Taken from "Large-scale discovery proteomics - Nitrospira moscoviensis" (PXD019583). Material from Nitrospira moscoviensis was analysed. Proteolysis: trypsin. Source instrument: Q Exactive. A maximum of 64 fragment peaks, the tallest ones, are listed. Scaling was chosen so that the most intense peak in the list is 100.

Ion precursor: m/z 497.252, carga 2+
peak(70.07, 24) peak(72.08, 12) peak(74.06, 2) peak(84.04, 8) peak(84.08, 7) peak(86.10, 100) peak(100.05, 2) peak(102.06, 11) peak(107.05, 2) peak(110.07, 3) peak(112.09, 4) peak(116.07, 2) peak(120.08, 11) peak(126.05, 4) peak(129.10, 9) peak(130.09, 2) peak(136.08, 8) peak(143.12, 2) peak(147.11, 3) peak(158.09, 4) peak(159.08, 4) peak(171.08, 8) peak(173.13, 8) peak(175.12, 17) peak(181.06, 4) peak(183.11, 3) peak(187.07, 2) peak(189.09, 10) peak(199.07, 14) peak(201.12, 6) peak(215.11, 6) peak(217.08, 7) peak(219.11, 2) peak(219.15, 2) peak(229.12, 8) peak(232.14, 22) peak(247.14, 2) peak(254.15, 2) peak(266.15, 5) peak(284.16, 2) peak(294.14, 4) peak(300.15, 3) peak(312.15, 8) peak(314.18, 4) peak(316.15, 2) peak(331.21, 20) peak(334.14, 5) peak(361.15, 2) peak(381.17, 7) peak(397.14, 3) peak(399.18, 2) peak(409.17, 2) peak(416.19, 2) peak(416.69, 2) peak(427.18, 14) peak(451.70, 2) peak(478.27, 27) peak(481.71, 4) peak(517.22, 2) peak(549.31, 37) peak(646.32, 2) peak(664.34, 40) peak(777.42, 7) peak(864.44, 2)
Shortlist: {"ESLDAFVGR": 0.99}
Modifications: none; Calculated monoisotopic mass: 992.4927 Da; Intensity explained: 78%; Cleavages seen: 7 of 8; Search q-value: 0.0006; Protein match: Phosphate-specific transport system accessory protein PhoU (phoU, A0A0K2GJG8); Protein positions: 132-140; Taxon: Nitrospira moscoviensis; Order not fixed by the main ion series: E1-S2
Peaks accounted for: immonium V at 72.08; immonium E-H2O at 84.04; immonium L/I at 86.10; a1 at 102.06; immonium R-NH3 at 112.09; immonium F at 120.08; y1-NH3 at 158.09; internal DA-CO at 159.08; internal SL-CO at 173.13; y1 at 175.12; internal SL-H2O at 183.11; internal DA at 187.07; a2 at 189.09; b2-H2O at 199.07; internal SL at 201.12; y2-NH3 at 215.11; b2 at 217.08; internal AF at 219.11; internal FV-CO at 219.15; internal LD at 229.12; y2 at 232.14; internal FV at 247.14; internal LDA at 300.15; b3-H2O at 312.15; y3-NH3 at 314.18; internal SLD at 316.15; y3 at 331.21; internal DAF at 334.14; b4-H2O at 427.18; y4 at 478.27; y5 at 549.31; y6-H2O at 646.32; y6 at 664.34; y7 at 777.42